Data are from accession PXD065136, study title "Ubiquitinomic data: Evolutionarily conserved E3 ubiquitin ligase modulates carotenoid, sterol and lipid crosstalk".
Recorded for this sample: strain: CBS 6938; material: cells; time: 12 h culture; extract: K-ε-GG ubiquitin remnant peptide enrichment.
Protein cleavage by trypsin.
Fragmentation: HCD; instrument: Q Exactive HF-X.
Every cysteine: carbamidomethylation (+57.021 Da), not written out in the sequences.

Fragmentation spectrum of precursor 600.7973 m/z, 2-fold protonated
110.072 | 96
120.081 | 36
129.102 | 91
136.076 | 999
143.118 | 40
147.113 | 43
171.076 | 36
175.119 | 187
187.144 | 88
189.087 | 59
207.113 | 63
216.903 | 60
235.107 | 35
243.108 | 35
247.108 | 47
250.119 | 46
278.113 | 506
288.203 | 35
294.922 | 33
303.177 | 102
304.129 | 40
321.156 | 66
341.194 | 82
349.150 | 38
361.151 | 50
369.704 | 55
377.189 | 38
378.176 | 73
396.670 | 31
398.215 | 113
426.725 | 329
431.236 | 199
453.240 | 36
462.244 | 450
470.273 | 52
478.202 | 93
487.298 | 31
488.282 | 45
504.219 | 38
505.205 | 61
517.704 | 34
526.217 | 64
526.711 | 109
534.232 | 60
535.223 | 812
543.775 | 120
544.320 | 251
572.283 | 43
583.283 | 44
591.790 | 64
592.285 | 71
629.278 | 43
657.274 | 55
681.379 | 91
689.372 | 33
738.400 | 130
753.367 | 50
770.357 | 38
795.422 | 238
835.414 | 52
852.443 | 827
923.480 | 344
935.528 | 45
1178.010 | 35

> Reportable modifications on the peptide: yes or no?
No, nothing to report.

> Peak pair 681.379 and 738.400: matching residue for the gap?
The gap comes to 57.021. The residue that fits is glycine (G), residue mass 57.021.

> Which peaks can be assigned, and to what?
175.119 (y1) | 303.177 (y2) | 431.236 (y3) | 544.320 (y4) | 681.379 (y5) | 738.400 (y6) | 369.704 (y6²⁺) | 795.422 (y7) | 398.215 (y7²⁺) | 852.443 (y8) | 426.725 (y8²⁺) | 923.480 (y9) | 462.244 (y9²⁺) | 543.775 (y10²⁺) | 572.283 (y11²⁺) | 278.113 (b3) | 349.150 (b4) | 657.274 (b8) | 770.357 (b9) | 835.414 (y8-NH3) | 250.119 (a3) | 321.156 (a4) | 629.278 (a8) | 591.790 (precursor-H2O²⁺) | 592.285 (precursor-NH3²⁺) | 207.113 (internal YA-CO) | 235.107 (internal YA) | 243.108 (internal AGGG) | 110.072 (immonium H) | 136.076 (immonium Y)

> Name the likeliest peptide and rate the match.
GGYAGGGHLQQR
Probability: 99%

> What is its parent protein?
Arm repeat-containing protein (A0A0F7STL7), residues 882 to 893.

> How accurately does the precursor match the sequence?
Calculation gives m/z 600.7971, hence an error of +0.4 ppm.

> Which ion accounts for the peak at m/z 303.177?
At m/z 303.177 the ion is y2, which denotes the last 2 residues (QR), charge 1+.